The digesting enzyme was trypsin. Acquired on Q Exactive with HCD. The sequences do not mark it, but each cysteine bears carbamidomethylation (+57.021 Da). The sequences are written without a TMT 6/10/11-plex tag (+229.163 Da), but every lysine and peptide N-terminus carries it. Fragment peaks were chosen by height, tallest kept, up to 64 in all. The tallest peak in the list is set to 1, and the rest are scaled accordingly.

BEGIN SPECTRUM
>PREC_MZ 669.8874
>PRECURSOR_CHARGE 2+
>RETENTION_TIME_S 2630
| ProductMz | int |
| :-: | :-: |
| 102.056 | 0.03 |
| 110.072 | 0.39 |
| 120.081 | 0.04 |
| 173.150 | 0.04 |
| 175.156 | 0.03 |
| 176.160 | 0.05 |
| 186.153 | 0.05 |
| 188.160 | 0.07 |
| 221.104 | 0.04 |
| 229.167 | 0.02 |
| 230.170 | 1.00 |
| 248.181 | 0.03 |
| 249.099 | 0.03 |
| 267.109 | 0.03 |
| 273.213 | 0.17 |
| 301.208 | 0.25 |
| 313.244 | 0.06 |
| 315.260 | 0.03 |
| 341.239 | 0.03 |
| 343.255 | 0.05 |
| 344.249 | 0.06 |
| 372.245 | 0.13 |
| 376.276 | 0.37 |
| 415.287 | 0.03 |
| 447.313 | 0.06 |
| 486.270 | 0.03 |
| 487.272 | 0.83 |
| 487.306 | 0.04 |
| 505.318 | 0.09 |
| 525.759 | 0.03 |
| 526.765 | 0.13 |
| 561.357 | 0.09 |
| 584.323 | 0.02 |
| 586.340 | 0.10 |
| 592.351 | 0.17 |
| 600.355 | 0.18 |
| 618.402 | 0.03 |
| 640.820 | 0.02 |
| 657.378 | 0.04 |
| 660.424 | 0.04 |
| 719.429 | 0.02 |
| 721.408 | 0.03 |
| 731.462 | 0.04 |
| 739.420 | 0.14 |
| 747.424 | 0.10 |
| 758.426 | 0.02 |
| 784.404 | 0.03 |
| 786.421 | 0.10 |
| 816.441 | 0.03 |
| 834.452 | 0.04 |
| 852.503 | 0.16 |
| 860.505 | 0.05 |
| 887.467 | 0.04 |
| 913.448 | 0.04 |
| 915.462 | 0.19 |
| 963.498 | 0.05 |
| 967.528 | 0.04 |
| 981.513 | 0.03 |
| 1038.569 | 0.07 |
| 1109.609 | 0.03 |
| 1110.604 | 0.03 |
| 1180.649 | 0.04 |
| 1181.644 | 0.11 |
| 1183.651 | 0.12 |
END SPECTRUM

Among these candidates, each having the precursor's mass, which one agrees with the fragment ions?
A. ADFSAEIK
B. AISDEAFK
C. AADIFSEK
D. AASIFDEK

Candidate C: AADIFSEK.

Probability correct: 99%
Annotation: immonium E 102.056, immonium F 120.081, cleaved tag 230.170, a1 273.213, b1 301.208, a2 344.249, b2 372.245, y1 376.276, b3 487.272, y2-H2O 487.306, y2 505.318, y3 592.351, b4 600.355, a5 719.429, y4-H2O 721.408, y4 739.420, b5 747.424, b6-H2O 816.441, b6 834.452, y5 852.503, b7 963.498, y6 967.528, y7 1038.569